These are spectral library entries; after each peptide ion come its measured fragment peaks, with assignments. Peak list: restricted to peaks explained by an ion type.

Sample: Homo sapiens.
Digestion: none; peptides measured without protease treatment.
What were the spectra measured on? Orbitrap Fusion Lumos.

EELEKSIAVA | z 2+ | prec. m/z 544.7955
171.114 : 74 (y2-H2O)
189.124 : 341 (y2)
231.099 : 191 (a2)
241.083 : 116 (b2-H2O)
259.094 : 209 (b2)
354.168 : 83 (b3-H2O)
400.257 : 250 (KSIA internal)
450.739 : 57 (b8^2)
483.211 : 88 (b4-H2O)
501.221 : 49 (b4)
588.374 : 76 (y6)
611.306 : 71 (b5-H2O)
698.339 : 169 (b6-H2O)
716.350 : 78 (b6)
717.417 : 120 (y7)
811.423 : 431 (b7-H2O)
829.434 : 97 (b7)
830.501 : 232 (y8)
872.475 : 150 (a8)
882.461 : 912 (b8-H2O)
900.471 : 1000 (b8)
981.529 : 77 (b9-H2O)
999.540 : 78 (b9)
Confidence: 99%